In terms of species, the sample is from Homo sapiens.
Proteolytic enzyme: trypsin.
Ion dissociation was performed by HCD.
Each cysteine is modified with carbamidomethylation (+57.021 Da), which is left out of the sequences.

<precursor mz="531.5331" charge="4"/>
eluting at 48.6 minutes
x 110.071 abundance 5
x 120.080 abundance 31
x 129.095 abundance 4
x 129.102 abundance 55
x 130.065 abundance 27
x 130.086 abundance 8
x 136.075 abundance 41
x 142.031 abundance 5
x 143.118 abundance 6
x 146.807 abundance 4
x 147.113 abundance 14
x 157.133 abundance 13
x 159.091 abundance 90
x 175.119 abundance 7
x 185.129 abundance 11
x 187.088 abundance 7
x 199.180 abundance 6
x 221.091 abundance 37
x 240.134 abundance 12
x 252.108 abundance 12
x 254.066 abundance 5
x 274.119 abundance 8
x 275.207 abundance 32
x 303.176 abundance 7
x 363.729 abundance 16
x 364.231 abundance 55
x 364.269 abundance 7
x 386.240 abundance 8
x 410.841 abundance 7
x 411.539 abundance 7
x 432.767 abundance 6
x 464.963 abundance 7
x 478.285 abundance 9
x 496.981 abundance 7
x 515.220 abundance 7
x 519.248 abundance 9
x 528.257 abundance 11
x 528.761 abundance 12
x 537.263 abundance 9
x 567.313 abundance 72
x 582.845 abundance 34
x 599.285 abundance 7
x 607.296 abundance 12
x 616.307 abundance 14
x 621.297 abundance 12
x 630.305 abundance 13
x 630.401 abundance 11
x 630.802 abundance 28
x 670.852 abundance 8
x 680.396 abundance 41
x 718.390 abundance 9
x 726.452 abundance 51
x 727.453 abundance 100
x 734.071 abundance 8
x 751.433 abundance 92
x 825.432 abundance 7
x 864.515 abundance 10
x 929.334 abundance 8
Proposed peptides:
1. NHKWFATTSWIAIYEKK - high, 99%
Mods: none
Molecular formula: C102H147N25O25
Calculated monoisotopic mass: 2122.1000 Da
Precursor error: +1.6 ppm
Explained intensity: 52%
Species: Homo sapiens
Order taken from the database: N1-H2, K3-S9, Y14-E15
Annotation:
mz,ion
110.071,H immonium
120.080,F immonium
129.102,y1-H2O
130.086,y1-NH3
136.075,Y immonium
147.113,y1
157.133,int(IA-CO)
159.091,W immonium
185.129,int(IA)
252.108,b2
274.119,int(SW)
275.207,y2
386.240,y3-H2O
432.767,y7++
528.257,b9-H2O++
528.761,b9-H2O++ isotope
537.263,b9++
567.313,y4
621.297,b10-H2O++
630.305,b10++
680.396,y5
751.433,y6
864.515,y7